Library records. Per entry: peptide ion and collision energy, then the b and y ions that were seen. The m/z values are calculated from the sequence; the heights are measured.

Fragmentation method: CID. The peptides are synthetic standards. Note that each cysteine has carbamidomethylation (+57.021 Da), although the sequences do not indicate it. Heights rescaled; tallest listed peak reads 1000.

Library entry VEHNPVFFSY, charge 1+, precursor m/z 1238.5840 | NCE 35
BEGIN PEAKS
- 366.177 10 [b_3]
- 480.220 190 [b_4]
- 563.250 30 [y_4]
- 577.273 40 [b_5]
- 676.341 180 [b_6]
- 759.371 370 [y_6]
- 823.410 430 [b_7]
- 873.414 100 [y_7]
- 970.478 1000 [b_8]
- 1010.473 300 [y_8]
- 1057.510 540 [b_9]
END PEAKS

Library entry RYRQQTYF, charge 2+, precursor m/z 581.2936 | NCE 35
BEGIN PEAKS
- 166.086 30 [y_1]
- 302.669 130 [b_4++]
- 320.172 50 [b_2]
- 329.150 190 [y_2]
- 366.699 160 [b_5++]
- 417.222 310 [b_6++]
- 430.197 10 [y_3]
- 476.273 460 [b_3]
- 498.754 1000 [b_7++]
- 503.243 50 [y_7++]
- 558.256 260 [y_4]
- 604.331 70 [b_4]
- 686.314 40 [y_5]
- 833.438 30 [b_6]
- 842.416 60 [y_6]
- 996.501 20 [b_7]
- 1005.479 140 [y_7]
END PEAKS

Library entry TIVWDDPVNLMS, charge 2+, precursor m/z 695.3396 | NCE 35
BEGIN PEAKS
- 215.139 62 [b_2]
- 237.090 94 [y_2]
- 314.207 156 [b_3]
- 350.174 31 [y_3]
- 464.217 62 [y_4]
- 500.287 125 [b_4]
- 563.286 94 [y_5]
- 615.314 406 [b_5]
- 660.339 1000 [y_6]
- 730.341 312 [b_6]
- 775.365 187 [y_7]
- 890.392 94 [y_8]
- 926.462 281 [b_8]
- 1040.505 250 [b_9]
- 1076.472 219 [y_9]
- 1153.589 969 [b_10]
- 1175.540 94 [y_10]
END PEAKS

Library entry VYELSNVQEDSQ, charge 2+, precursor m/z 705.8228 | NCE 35
BEGIN PEAKS
- 234.108 40 [y_2]
- 263.139 30 [b_2]
- 349.135 50 [y_3]
- 392.182 100 [b_3]
- 478.178 210 [y_4]
- 505.266 160 [b_4]
- 592.298 90 [b_5]
- 606.237 1000 [y_5]
- 805.409 810 [b_7]
- 819.348 160 [y_7]
- 906.380 270 [y_8]
- 933.468 290 [b_8]
- 1019.464 150 [y_9]
- 1062.510 160 [b_9]
- 1148.507 20 [y_10]
- 1177.537 100 [b_10]
- 1264.569 120 [b_11]
END PEAKS

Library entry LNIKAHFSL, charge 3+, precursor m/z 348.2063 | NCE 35
BEGIN PEAKS
- 132.102 70 [y_1]
- 219.134 30 [y_2]
- 228.134 130 [b_2]
- 235.160 20 [b_4++]
- 270.679 60 [b_5++]
- 339.208 170 [b_6++]
- 341.218 20 [b_3]
- 366.202 30 [y_3]
- 408.242 490 [y_7++]
- 412.742 40 [b_7++]
- 456.259 590 [b_8++]
- 465.264 1000 [y_8++]
- 574.298 20 [y_5]
END PEAKS

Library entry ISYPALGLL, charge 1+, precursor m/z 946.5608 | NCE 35
BEGIN PEAKS
- 415.292 20 [y_4]
- 486.329 20 [y_5]
- 532.277 70 [b_5]
- 583.381 1000 [y_6]
- 645.361 170 [b_6]
- 702.382 170 [b_7]
- 746.445 490 [y_7]
- 815.466 570 [b_8]
END PEAKS